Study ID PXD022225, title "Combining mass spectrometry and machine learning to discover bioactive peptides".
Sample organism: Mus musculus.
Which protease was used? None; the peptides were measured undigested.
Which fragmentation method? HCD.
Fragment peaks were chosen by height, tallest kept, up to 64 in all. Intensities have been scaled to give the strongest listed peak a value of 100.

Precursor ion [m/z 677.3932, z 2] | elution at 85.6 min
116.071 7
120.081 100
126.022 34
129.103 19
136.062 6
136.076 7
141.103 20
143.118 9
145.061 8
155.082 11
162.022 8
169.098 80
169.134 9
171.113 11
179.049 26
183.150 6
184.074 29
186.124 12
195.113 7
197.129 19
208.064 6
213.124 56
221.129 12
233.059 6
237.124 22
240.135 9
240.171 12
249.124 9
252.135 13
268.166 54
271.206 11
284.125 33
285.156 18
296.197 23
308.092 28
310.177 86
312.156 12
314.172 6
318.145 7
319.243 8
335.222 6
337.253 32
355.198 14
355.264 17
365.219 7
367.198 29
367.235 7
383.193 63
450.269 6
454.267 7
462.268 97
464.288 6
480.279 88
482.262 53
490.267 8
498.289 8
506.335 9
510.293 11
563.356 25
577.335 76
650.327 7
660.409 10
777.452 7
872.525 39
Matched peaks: 116.071: y(1), 213.124: y(2), 310.177: y(3), 367.198: y(4), 480.279: y(5), 577.335: y(6), 872.525: y(9), 312.156: b(3), 383.193: b(4), 482.262: b(5), 777.452: b(8), 195.113: y(2)-H2O, 355.198: a(4), 454.267: a(5), 252.135: internal GPP, 268.166: internal PAV, 284.125: internal DPA, 296.197: internal VPV, 365.219: internal PAVP, 367.235: internal AVPV, 462.268: internal PIGPP, 464.288: internal PAVPV, 506.335: internal PVVPI, 563.356: internal PAVPVV
Best candidate: VDPAVPVVPIGPPP - 98%
Formula: C65H104N14O17 | Theoretical neutral mass: 1352.7704 Da | Precursor mass error: +1.1 ppm | Matched intensity: 55% | Cleavages seen: 9 of 13 | Neutral mass: 1352.772 Da